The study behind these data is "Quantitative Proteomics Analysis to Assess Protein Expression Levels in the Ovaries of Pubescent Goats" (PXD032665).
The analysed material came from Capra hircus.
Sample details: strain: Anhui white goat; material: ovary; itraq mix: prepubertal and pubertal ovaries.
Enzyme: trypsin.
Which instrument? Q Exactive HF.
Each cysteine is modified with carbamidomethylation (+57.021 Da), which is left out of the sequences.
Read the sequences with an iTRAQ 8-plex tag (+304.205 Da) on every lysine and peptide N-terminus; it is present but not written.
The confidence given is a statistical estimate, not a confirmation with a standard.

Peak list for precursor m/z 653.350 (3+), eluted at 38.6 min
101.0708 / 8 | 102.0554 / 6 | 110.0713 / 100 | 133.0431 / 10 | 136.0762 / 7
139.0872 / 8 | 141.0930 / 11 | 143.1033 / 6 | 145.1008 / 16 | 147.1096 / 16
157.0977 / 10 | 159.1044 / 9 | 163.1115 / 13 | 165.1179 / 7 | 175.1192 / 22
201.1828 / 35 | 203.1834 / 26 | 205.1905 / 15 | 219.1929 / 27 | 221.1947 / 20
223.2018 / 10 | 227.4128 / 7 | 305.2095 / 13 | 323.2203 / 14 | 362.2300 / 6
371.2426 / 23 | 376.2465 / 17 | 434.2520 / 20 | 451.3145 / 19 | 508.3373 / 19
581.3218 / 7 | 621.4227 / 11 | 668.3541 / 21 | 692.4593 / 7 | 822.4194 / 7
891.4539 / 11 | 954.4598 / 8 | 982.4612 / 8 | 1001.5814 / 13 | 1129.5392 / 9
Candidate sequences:
1) EFSPGCFHAIGK, high, 99%
Elemental formula: C75[13C]14H136N22[15N]2O23S; Monoisotopic mass: 1957.0341 Da; Explained intensity: 43%; Bond coverage: 10 of 11; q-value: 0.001; Observed mass: 1957.028 Da
Fragment annotation: 110.0713 is imm. H, 668.3541 is b3, 434.2520 is b1, 451.3145 is y1, 508.3373 is y2, 305.2095 is whole tag, 621.4227 is y3, 133.0431 is imm. C(cam), 1129.5392 is b7, 982.4612 is b6, 954.4598 is a6, 822.4194 is b5, 581.3218 is b2, 692.4593 is y4, 102.0554 is imm. E